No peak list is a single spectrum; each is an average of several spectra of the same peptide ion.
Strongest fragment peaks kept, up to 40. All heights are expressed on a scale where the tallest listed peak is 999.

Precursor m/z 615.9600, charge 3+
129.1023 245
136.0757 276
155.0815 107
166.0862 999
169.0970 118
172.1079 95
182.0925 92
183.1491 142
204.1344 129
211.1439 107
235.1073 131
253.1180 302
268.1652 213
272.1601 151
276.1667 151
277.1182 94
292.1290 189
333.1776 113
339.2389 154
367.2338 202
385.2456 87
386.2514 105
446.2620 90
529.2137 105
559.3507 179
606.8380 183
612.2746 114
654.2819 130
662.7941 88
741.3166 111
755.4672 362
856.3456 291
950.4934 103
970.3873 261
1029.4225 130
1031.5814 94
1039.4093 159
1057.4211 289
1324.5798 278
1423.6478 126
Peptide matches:
* YRYEEDNSPLGVIGSF, 0.99
Mods: none
Molecular formula: C83H120N20O28
Backbone bonds with an ion: 9 of 15
Protein: Outer membrane protein X (ompX, P0A917)
Residues: 51-66
Taxon: Escherichia coli
Residues the ladder does not order: Y1-E4, P9-G11, I13-G14
Fragment ions:
* 136.0757 = imm(Y)
* 166.0862 = y1
* 183.1491 = int. PL-CO
* 211.1439 = int. PL
* 235.1073 = y2-H2O
* 253.1180 = y2
* 268.1652 = int. PLG
* 292.1290 = y3-H2O
* 367.2338 = int. PLGV
* 529.2137 = b8++
* 612.2746 = b4
* 654.2819 = b11-NH3++
* 662.7941 = b11++
* 741.3166 = b5
* 856.3456 = b6
* 970.3873 = b7
* 1029.4225 = a8
* 1039.4093 = b8-H2O
* 1057.4211 = b8
* 1324.5798 = b11
* 1423.6478 = b12

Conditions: The sample was sourced from Escherichia coli. Fragmentation was carried out by HCD.